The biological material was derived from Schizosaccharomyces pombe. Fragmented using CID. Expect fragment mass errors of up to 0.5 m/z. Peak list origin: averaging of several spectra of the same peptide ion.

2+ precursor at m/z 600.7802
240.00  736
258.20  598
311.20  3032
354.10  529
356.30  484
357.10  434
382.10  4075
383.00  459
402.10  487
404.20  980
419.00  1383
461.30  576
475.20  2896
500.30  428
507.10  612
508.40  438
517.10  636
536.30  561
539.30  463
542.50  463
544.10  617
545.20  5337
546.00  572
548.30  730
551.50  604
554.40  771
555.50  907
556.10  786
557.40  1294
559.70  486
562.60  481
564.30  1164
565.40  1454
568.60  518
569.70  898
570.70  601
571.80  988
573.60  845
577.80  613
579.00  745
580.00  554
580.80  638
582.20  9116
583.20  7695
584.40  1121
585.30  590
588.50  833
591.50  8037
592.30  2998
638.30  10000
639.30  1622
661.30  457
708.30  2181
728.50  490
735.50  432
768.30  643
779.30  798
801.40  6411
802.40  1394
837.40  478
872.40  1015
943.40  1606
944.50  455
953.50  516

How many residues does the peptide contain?
Length: 10 residues.

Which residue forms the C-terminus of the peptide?
Lysine, i.e. K.

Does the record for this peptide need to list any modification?
The answer is no.

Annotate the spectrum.
404.20 [y3+] | 475.20 [y4+] | 638.30 [y5+] | 801.40 [y6+] | 872.40 [y7+] | 943.40 [y8+] | 536.30 [y9++] | 240.00 [b2-H2O+] | 311.20 [b3-H2O+] | 382.10 [b4-H2O+] | 545.20 [b5-H2O+] | 708.30 [b6-H2O+] | 779.30 [b7-H2O+] | 591.50 [parent-H2O++] | 383.00 [b4-H2O+ isotope] | 639.30 [y5+ isotope] | 802.40 [y6+ isotope] | 944.50 [y8+ isotope]

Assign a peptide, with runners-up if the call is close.
EQAAYYAEQK (confidence 99%)